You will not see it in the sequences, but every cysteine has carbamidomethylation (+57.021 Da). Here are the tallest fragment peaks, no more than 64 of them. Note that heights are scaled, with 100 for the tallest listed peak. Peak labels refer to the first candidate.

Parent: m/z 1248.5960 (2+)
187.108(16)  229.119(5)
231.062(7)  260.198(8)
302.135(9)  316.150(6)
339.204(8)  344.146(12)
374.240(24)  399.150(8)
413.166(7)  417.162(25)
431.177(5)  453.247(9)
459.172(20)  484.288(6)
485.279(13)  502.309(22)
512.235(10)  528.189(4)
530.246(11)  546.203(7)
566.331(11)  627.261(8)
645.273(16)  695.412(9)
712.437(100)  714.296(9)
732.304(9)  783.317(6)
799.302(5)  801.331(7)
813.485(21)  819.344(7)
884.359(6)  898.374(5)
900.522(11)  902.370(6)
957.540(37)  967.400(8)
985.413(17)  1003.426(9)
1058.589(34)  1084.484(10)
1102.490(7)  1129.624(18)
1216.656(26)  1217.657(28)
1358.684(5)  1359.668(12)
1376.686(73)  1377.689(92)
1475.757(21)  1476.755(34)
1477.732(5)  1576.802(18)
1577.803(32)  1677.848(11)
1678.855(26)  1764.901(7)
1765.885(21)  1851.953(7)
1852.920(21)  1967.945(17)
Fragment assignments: 260.198 [y2 +IK], 374.240 [y3 +N], 712.437 [y6 +PIQ], 813.485 [y7 +T], 900.522 [y8 +S], 957.540 [y9 +G], 1058.589 [y10 +T], 1129.624 [y11 +A], 1216.656 [y12 +S], 1376.686 [y13 +C], 1475.757 [y14 +V], 1576.802 [y15 +T], 1677.848 [y16 +T], 187.108 [b2 +SV], 302.135 [b3 +D], 417.162 [b4 +D], 530.246 [b5 +L], 645.273 [b6 +D], 732.304 [b7 +S], 819.344 [b8 +S], 484.288 [y4-18], 695.412 [y6-17], 1358.684 [y13-18], 1359.668 [y13-17], 399.150 [b4-18], 512.235 [b5-18], 627.261 [b6-18], 714.296 [b7-18], 801.331 [b8-18], 902.370 [b9-18], 1003.426 [b10-18], 1102.490 [b11-18], 229.119 [int DL], 231.062 [int DD], 316.150 [int LDS], 339.204 [int PIQ], 344.146 [int DDL], 431.177 [int DLDS], 453.247 [int PIQN], 459.172 [int DDLD], 566.331 [int PIQNI], 1217.657 [y12 M+1], 1377.689 [y13 M+1], 1476.755 [y14 M+1], 1577.803 [y15 M+1]
Putative peptide: SVDDLDSSTTVCSATGSTPIQNIK
Confidence in the match: 0.99
Bonds covered: 19 of 23 | Residues the ladder does not order: S1-V2, P19-Q21, I23-K24

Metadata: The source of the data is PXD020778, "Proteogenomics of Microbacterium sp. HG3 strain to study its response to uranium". Sample species: Microbacterium sp. Cleavage enzyme: trypsin. The measurements were made on Q Exactive HF.